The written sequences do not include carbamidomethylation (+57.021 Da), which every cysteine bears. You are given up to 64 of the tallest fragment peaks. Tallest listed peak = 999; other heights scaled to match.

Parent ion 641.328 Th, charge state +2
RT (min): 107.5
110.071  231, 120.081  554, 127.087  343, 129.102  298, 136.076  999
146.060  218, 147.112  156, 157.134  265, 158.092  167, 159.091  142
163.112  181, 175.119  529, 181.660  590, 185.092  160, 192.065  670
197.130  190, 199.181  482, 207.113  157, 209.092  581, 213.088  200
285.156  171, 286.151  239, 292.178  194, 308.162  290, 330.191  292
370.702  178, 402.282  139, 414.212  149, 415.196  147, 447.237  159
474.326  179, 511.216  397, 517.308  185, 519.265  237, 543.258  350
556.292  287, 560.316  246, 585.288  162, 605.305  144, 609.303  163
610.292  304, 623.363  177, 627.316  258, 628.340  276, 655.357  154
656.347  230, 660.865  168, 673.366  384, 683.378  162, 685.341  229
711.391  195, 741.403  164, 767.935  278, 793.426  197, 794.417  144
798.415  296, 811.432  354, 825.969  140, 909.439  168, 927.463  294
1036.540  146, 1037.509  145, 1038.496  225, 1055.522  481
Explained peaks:
209.092 y1 +W(kyn)
308.162 y2 +V
285.156 b3 +QGV
627.316 b7
811.432 b9 +LA
511.216 b6-17
609.303 b7-18
793.426 b9-18
158.092 a2
136.076 Y immonium
159.091 W immonium
Best match: QGVGGEVLAYVW(kyn), 0.40

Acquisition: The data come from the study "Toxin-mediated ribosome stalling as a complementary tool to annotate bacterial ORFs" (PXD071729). The sample was sourced from Mycobacterium tuberculosis H37Rv. Cleavage enzyme: trypsin. Tandem mass spectra were obtained on Orbitrap Eclipse.